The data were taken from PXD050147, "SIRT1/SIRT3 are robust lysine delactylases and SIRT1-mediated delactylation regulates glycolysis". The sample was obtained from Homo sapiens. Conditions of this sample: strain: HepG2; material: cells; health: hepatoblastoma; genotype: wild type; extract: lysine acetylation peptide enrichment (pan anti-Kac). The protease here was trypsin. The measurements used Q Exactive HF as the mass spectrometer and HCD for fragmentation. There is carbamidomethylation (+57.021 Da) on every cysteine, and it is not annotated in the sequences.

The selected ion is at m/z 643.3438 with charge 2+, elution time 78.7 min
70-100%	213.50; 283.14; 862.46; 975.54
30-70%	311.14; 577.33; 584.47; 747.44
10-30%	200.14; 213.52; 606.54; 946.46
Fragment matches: a2 283.14, b2 311.14, y5 577.33, y6 747.44, y7 862.46, y8 975.54
Best hit: YFLDK[+42.0106]TLTSR
Reliability: 90%
Formula: C59H92N14O18 | Calculated mass: 1284.6714 Da | Cleavages seen: 4 of 9 | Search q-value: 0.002 | Protein match: Branched-chain alpha-ketoacid dehydrogenase kinase (BCKDK, O14874) | Protein's organism: Homo sapiens | Measured neutral mass: 1284.673 Da | Order not fixed by the main ion series: Y1-F2, T6-R10